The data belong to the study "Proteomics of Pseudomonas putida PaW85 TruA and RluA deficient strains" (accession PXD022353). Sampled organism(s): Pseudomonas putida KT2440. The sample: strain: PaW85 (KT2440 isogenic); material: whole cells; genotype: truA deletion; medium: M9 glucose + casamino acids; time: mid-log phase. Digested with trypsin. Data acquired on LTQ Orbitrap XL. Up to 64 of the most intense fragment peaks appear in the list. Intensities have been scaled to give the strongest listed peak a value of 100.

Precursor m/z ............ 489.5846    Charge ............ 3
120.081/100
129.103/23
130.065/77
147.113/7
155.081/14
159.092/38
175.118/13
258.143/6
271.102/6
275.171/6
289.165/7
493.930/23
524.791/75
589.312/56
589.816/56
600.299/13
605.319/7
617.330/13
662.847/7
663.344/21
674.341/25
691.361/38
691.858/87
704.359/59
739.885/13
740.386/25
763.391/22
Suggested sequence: YRVWSASQDVQK (90%)
Mods: none
Formula: C65H99N19O20
Bonds covered: 5 of 11
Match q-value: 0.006
Source protein: Ecotin (eco, Q88IC7)
Protein positions: 144-155
Measured neutral mass: 1465.732 Da
Order not shown by the fragments: Y1-W4, S5-A6, Q8-V10
Explained peaks:
120.081/100 ?
129.103/23 y1-H2O
130.065/77 ?
147.113/7 y1
155.081/14 ?
159.092/38 imm W
175.118/13 ?
258.143/6 y2-NH3
271.102/6 ?
275.171/6 y2
289.165/7 ?
493.930/23 ?
524.791/75 ?
589.312/56 ?
589.816/56 ?
600.299/13 y5-NH3
605.319/7 b4
617.330/13 y5
662.847/7 ?
663.344/21 ?
674.341/25 b5-H2O
691.361/38 ?
691.858/87 ?
704.359/59 y6
739.885/13 ?
740.386/25 ?
763.391/22 b6